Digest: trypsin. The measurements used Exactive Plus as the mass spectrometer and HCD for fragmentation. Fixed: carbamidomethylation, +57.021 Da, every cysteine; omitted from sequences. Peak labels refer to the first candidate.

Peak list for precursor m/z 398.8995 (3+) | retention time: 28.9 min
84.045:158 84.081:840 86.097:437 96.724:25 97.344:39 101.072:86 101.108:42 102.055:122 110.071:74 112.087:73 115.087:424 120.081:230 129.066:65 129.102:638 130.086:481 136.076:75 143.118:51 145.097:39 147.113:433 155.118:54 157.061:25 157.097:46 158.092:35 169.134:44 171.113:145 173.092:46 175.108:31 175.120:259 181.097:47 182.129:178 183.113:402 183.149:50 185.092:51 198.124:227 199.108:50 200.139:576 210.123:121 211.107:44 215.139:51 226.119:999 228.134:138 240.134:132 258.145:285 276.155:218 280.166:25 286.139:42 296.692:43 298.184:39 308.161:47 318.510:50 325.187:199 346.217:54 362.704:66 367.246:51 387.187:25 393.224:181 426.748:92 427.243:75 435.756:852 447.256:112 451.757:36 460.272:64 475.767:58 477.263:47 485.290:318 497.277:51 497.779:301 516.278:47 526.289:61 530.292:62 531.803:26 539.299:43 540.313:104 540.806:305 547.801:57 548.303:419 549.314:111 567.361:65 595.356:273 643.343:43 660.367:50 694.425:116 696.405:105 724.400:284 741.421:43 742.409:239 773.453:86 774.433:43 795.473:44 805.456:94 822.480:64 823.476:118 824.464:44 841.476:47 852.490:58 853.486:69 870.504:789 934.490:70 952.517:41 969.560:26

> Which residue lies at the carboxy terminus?
K = lysine.

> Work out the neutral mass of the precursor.
From (m/z − 1.00728) × 3 we get 1193.677 Da.

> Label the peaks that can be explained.
y1 +K 147.113, y2 +E 276.155, y5 +RVE 660.367, y6 +I 773.453, y7 +P 870.504, y7 2+ 435.756, y8 2+ +V 485.290, y9 2+ +Q 549.314, b2 +PQ 226.119, b3 +V 325.187, b6 2+ +PIR 346.217, b8 2+ +VE 460.272, y1-H2O 129.102, y1-NH3 130.086, y2-H2O 258.145, y3-H2O 387.187, y5-NH3 643.343, y7-H2O 852.490, y7-NH3 853.486, y7-H2O 2+ 426.748, y7-NH3 2+ 427.243, y9-H2O 2+ 540.313, y9-NH3 2+ 540.806, b3-NH3 308.161, b8-NH3 2+ 451.757, b9-NH3 2+ 516.278, a2 198.124, precursor-NH3 3+ 393.224, QV-CO internal 200.139, QV internal 228.134, PIR internal 367.246, PIRVE internal 595.356, PIRVEE internal 724.400, imm E-H2O 84.045, imm K-NH3 84.081, imm L/I 86.097, imm Q 101.072, imm K 101.108, imm E 102.055, imm R-NH3 112.087

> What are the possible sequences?
PQVPIRVEEK (prob. 99%)

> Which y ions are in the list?
y1, y2, y5, y6, y7, y8 and y9.